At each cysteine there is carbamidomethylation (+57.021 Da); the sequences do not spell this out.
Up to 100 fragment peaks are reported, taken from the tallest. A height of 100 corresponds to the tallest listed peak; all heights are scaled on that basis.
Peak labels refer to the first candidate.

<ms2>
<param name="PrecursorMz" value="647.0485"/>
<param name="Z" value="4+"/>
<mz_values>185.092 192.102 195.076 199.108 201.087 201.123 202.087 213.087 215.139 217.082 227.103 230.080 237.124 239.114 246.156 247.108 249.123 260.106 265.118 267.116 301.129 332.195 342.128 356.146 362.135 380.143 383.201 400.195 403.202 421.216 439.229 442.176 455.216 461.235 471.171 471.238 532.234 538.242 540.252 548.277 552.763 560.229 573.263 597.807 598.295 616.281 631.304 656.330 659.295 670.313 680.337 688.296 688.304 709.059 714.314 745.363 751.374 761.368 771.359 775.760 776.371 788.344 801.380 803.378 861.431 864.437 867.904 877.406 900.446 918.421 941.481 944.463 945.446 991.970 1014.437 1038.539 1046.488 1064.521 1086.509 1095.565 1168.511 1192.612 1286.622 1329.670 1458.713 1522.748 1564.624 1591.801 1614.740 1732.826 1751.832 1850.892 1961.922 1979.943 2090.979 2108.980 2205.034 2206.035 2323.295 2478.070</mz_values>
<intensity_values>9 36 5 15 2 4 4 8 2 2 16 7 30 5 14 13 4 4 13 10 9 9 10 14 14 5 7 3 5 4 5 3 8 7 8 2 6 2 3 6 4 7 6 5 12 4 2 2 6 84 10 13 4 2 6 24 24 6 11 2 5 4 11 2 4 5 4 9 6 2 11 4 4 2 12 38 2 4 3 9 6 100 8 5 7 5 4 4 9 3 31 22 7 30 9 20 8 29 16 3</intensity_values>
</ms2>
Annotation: 332.195 = y3 | 461.235 = y4 | 598.295 = y5 | 745.363 = y6 | 249.123 = y6^3+ | 941.481 = y8 | 1038.539 = y9 | 1095.565 = y10 | 548.277 = y10^2+ | 1192.612 = y11 | 1329.670 = y12 | 1591.801 = y14 | 1751.832 = y15 | 1850.892 = y16 | 1979.943 = y17 | 2108.980 = y18 | 2206.035 = y19 | 265.118 = b2 | 380.143 = b3 | 656.330 = y12-H2O^2+ | 867.904 = y15-NH3^2+ | 1961.922 = y17-H2O | 2090.979 = y18-H2O | 1046.488 = y18-NH3^2+ | 247.108 = b2-H2O | 362.135 = b3-H2O | 237.124 = a2 | 185.092 = int. DP-CO | 199.108 = int. PE-CO | 213.087 = int. DP | 217.082 = int. TD | 227.103 = int. PE | 260.106 = int. VC | 301.129 = int. YH | 342.128 = int. DPE | 356.146 = int. PEE | 400.195 = int. VYH | 455.216 = int. PEEV | 471.171 = int. DPEE | 560.229 = int. CVYH | 714.314 = int. PEEVCV
ID: YTDPEEVCVYHPGPPVFHEGQK (firm, 99%)
Modifications: only the fixed ones; Precursor mass error: -1.7 ppm; Bond coverage: 16 of 21; Neutral mass: 2584.165 Da; Order taken from the database: Y1-T2, V9-Y10, P15-V16, G20-K22

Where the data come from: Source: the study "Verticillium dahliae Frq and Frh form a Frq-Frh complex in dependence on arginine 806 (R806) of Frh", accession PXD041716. Organism of origin: Verticillium dahliae JR2. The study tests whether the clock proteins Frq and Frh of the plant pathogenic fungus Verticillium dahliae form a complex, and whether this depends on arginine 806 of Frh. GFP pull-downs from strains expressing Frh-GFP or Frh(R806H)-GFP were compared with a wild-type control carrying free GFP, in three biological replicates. Experimental condition: strain: JR2; material: mycelium; medium: simulated xylem medium; time: 2 days; extract: GFP pull-down eluate. Proteins were cut into peptides with trypsin. Analysis was carried out on Q Exactive HF. Where isotope peaks gave a fragment's charge, it was converted to its singly charged m/z.